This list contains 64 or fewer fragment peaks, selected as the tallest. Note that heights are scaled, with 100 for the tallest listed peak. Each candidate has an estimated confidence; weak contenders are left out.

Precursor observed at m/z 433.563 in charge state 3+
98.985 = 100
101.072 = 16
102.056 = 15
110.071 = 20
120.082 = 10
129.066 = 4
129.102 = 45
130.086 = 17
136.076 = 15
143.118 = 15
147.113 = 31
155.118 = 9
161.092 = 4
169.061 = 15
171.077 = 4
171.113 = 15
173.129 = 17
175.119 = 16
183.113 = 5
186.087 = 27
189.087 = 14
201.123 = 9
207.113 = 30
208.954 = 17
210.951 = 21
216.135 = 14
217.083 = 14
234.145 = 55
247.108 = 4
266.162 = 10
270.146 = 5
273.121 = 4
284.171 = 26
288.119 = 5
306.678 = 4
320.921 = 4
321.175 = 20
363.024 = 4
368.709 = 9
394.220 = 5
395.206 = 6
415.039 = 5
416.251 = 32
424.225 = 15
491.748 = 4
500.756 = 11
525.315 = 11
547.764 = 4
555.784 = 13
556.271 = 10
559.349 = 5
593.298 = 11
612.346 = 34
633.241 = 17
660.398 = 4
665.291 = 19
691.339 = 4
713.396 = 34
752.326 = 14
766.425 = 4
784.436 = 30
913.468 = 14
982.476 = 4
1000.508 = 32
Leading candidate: LGQSEATSLQHK
Est. probability: 0.99
PTMs: none
Elemental formula: C54H91N17O20
Cleavages seen: 10 of 11
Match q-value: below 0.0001
Source protein: transketolase (Tkt, Q9VHN7)
Position in protein: 186-197
Species: Drosophila melanogaster
Stretches of unproven order: L9-Q10
Peak labels:
98.985 = 100 (?)
101.072 = 16 (Q immonium)
102.056 = 15 (E immonium)
110.071 = 20 (H immonium)
120.082 = 10 (?)
129.066 = 4 (?)
129.102 = 45 (y1-H2O+)
130.086 = 17 (y1-NH3+)
136.076 = 15 (?)
143.118 = 15 (a2+)
147.113 = 31 (y1+)
155.118 = 9 (?)
161.092 = 4 (?)
169.061 = 15 (?)
171.077 = 4 (?)
171.113 = 15 (b2+)
173.129 = 17 (?)
175.119 = 16 (?)
183.113 = 5 (?)
186.087 = 27 (?)
189.087 = 14 (?)
201.123 = 9 (?)
207.113 = 30 (?)
208.954 = 17 (?)
210.951 = 21 (?)
216.135 = 14 (?)
217.083 = 14 (?)
234.145 = 55 (?)
247.108 = 4 (?)
266.162 = 10 (y2-H2O+)
270.146 = 5 (?)
273.121 = 4 (GQS internal)
284.171 = 26 (y2+)
288.119 = 5 (SEA internal)
306.678 = 4 (y5++)
320.921 = 4 (?)
321.175 = 20 (?)
363.024 = 4 (?)
368.709 = 9 (?)
394.220 = 5 (y3-H2O+)
395.206 = 6 (y3-NH3+)
415.039 = 5 (?)
416.251 = 32 (?)
424.225 = 15 (?)
491.748 = 4 (y9-H2O++)
500.756 = 11 (y9++)
525.315 = 11 (y4+)
547.764 = 4 (?)
555.784 = 13 (y10-H2O++)
556.271 = 10 (y10-NH3++)
559.349 = 5 (?)
593.298 = 11 (y11++)
612.346 = 34 (y5+)
633.241 = 17 (?)
660.398 = 4 (?)
665.291 = 19 (?)
691.339 = 4 (?)
713.396 = 34 (y6+)
752.326 = 14 (?)
766.425 = 4 (y7-H2O+)
784.436 = 30 (y7+)
913.468 = 14 (y8+)
982.476 = 4 (?)
1000.508 = 32 (y9+)

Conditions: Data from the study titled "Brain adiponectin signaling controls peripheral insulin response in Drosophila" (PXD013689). The specimen is from Drosophila melanogaster. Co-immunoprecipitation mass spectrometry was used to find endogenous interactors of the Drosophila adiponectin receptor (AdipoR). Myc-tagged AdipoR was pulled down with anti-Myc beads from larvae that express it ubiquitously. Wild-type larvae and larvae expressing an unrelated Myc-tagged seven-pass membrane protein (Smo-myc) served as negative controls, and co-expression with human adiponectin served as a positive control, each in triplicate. Experimental condition: material: whole larvae lysate; extract: anti-Myc immunoprecipitation. The protease used was trypsin. Measurements were performed with Q Exactive as the instrument.